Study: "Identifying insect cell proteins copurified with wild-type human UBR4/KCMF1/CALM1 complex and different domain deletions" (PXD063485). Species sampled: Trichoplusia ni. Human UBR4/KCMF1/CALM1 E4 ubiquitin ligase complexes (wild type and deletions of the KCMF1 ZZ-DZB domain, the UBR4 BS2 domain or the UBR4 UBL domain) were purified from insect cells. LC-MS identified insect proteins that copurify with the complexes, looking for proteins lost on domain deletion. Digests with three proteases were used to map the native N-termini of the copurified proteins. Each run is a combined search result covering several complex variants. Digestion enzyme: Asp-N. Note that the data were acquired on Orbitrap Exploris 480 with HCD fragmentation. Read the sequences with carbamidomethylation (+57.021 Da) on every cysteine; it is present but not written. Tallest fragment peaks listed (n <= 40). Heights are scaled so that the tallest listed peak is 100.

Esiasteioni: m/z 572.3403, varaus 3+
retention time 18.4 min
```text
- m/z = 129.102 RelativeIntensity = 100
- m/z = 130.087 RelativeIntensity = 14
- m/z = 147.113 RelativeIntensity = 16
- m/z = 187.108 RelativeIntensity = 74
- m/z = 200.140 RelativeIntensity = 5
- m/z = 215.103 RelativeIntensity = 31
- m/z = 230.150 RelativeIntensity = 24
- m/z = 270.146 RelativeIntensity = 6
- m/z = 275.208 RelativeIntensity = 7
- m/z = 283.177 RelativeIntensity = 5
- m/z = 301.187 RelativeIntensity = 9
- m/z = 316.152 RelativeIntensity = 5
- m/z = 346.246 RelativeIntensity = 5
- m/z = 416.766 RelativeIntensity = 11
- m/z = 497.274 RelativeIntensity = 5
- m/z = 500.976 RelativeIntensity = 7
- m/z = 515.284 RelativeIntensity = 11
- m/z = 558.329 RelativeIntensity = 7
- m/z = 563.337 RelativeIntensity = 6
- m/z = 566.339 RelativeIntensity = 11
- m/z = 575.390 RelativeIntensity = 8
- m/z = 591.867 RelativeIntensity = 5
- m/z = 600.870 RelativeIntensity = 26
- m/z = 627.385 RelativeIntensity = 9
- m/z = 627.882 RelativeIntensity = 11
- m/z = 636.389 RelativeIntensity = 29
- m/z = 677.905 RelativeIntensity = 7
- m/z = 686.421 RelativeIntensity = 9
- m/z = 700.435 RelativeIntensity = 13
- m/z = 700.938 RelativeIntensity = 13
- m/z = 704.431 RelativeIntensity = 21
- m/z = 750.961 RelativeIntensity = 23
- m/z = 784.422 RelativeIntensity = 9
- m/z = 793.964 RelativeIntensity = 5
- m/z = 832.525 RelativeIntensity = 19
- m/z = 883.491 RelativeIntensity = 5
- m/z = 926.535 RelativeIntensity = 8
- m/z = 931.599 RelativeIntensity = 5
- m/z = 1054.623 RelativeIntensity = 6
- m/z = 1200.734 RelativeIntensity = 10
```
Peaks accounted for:
y1-H2O: 129.102
y1-NH3: 130.087
y1: 147.113
a2: 187.108
int KA: 200.140
b2: 215.103
int TK: 230.150
int APT: 270.146
y2: 275.208
int TKA-H2O: 283.177
int TKA: 301.187
b3: 316.152
y3: 346.246
y7^2: 416.766
b5-H2O: 497.274
y14^3: 500.976
b5: 515.284
precursor-H2O^3: 566.339
y5: 575.390
y11-H2O^2: 591.867
y11^2: 600.870
y12-H2O^2: 627.385
y12-H2O^2+i: 627.882
y12^2: 636.389
y6-H2O: 686.421
y13^2: 700.435
y13^2+i: 700.938
y6: 704.431
y14^2: 750.961
b8: 784.422
y7: 832.525
b9: 883.491
y8: 931.599
y11: 1200.734
Assignment: DVTKAPTAVKETKAKK [confident, 99%]
Theoretical neutral mass: 1713.9989 Da; Precursor mass error: +0.1 ppm; Matched intensity: 94%; Cleavages seen: 11 of 15; Source protein: 60S ribosomal protein L13 (LOC113497028, A0A7E5VV98); Protein positions: 206-221; Taxon: Trichoplusia ni; Observed mass: 1713.999 Da